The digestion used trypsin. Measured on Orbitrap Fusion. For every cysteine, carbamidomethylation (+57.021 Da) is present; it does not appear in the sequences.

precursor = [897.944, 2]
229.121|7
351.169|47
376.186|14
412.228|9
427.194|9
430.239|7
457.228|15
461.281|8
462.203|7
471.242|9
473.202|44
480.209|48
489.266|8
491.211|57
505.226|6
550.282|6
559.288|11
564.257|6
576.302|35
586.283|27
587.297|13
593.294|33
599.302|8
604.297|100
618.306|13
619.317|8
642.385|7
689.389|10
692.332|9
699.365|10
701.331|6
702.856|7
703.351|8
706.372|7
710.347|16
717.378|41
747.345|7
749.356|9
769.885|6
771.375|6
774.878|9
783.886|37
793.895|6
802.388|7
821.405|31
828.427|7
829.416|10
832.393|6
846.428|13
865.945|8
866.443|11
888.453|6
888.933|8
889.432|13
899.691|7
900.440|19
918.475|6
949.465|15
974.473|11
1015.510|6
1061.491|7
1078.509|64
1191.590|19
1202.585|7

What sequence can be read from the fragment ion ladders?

Precursor neutral mass is 1793.873 Da (m/z 897.944, charge state 2+).

y ions: C-terminus first, starting mass water plus a proton (19.018):
y? 351.169: +332.151 = an unread stretch
y? 480.209: +129.040 = E
y? 593.294: +113.085 = L/I
y? 706.372: +113.078 = L/I
y? 821.405: +115.033 = D
y? 949.465: +128.060 = Q
y? 1078.509: +129.044 = E
y? 1191.590: +113.081 = L/I
From the end of the y ladder to the whole peptide (MH+): 603.29 = an unread stretch

b series, reading in from the N-terminus, initial value a proton (1.007):
b2 229.121: +228.114 = a gap, perhaps D + L/I, or E + V
b3 376.186: +147.065 = F
b4 491.211: +115.025 = D
b5 604.297: +113.086 = L/I
b6 717.378: +113.081 = L/I
b7 846.428: +129.050 = E
b8 974.473: +128.045 = Q
b10 1202.585: +228.112 = a gap, perhaps D + L/I, or E + V, or M + P

The steps fix [228.114 Da]FDLLEQDLLE[332.151 Da], where a mass stands for residues that they leave open. Mass does not tell L from I, so L stands for either.

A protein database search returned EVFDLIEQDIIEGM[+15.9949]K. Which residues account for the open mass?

The gap of 228.114 is EV, calculated 228.111.
The gap of 332.151 is GM[+15.9949]K, calculated 332.152.
Peptide mass: 1793.876 Da (calculated).

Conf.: 0.99
What each peak is: 604.297 [b5]; 1078.509 [y9]; 491.211 [b4]; 480.209 [y4]; 351.169 [y3]; 473.202 [b4-H2O]; 717.378 [b6]; 783.886 [y13^2]; 576.302 [a5]; 593.294 [y5]; 821.405 [y7]; 586.283 [b5-H2O]; 1191.590 [y10]; 710.347 [y12^2]; 949.465 [y8]; 376.186 [b3]; 889.432 [parent-NH3^2]; 587.297 [y10-H2O^2]; 846.428 [b7]; 974.473 [b8]; 866.443 [parent-CH4SO^2 13C]; 689.389 [a6]; 699.365 [b6-H2O]; 774.878 [y13-H2O^2]; 471.242 [int. DLIE]; 489.266 [int. FDLI]; 865.945 [parent-CH4SO^2]; 888.933 [parent-H2O^2]; 462.203 [y4-H2O]; 229.121 [b2]; 1061.491 [y9-NH3]; 1202.585 [b10]; 706.372 [y6]